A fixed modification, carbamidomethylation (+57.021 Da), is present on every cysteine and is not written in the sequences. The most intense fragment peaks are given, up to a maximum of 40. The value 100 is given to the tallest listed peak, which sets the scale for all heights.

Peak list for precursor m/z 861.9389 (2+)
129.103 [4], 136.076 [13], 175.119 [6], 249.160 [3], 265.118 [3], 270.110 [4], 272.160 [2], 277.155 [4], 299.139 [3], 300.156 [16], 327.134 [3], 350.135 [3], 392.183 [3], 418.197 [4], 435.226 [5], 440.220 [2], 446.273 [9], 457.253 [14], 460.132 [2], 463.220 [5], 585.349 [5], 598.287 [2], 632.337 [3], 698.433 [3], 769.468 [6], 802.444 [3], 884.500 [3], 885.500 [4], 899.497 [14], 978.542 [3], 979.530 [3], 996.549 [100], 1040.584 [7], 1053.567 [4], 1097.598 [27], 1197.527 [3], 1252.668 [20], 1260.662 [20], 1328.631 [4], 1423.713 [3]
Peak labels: y1 175.119, y4 446.273, y6 632.337, y8 802.444, y9 899.497, y10 996.549, y11 1097.598, y12 1260.662, y13 1423.713, b3 300.156, b4 463.220, y10-H2O 978.542, y10-NH3 979.530, a3 272.160, a4 435.226, int. LY-CO 249.160, int. YT 265.118, int. LY 277.155, int. YY-CO 299.139, int. YY 327.134, int. DLY 392.183, int. LYY 440.220, Y immonium 136.076
What it could be:
#1 ADLYYTPPAVADASLR, probability 99%
Calculated mass: 1721.8625 Da; Error: +0.5 ppm; Bonds covered: 9 of 15; Source protein: General stress protein 69 (yhdN6, A0ABY3Z2I5); Location: 318-333; Taxon: Streptomyces rimosus; Precursor neutral mass: 1721.863 Da

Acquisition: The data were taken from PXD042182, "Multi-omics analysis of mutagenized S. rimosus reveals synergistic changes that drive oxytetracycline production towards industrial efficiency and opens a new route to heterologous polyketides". Sampled organism(s): Streptomyces rimosus subsp. rimosus. The sample: material: cells. The protein sample was treated with trypsin for digestion. The measurements were made on Q Exactive HF. Fragments with a clear isotope pattern were recalculated as singly charged ions.